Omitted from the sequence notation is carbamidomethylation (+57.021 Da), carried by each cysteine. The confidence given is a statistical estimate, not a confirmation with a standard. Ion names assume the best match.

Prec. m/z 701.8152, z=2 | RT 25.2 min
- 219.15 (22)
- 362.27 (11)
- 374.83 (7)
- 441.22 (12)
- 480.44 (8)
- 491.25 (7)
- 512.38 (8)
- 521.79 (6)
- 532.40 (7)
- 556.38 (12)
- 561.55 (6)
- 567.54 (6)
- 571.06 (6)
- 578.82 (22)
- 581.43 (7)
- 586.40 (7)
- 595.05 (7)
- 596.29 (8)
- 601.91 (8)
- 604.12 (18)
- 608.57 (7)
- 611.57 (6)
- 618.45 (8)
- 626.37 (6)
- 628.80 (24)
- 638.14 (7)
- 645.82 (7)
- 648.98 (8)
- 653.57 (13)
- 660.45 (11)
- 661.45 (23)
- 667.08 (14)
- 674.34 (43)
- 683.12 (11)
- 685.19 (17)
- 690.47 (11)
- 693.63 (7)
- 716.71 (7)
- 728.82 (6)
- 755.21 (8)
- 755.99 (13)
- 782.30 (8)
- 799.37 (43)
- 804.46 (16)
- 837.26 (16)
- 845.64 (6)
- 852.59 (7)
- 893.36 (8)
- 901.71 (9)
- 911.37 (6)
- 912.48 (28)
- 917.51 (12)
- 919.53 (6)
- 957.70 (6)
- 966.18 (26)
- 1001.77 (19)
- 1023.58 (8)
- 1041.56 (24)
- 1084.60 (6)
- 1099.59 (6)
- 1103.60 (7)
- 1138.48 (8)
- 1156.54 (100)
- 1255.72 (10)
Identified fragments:
441.22	y3 +HER
556.38	y4 +D
799.37	y6 +NE
912.48	y7 +L
1041.56	y8 +E
1156.54	y9 +D
578.82	y9^2
1255.72	y10 +V
362.27	b3 +FVD
491.25	b4 +E
1099.59	b9
782.30	y6-NH3
1023.58	y8-H2O
512.38	y8-H2O^2
1138.48	y9-H2O
586.40	b5-H2O
219.15	a2
Best match: FVDELNEDHER (prob. 99%)
Mods: none | Bonds covered: 8 of 10 | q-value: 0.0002 | Neutral mass: 1401.616 Da | Stretches of unproven order: N6-E7, E10-R11

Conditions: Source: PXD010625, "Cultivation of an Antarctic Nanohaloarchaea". Digestion: trypsin. Spectrometer: Orbitrap Fusion Lumos. Fragment tolerance: 0.5 m/z.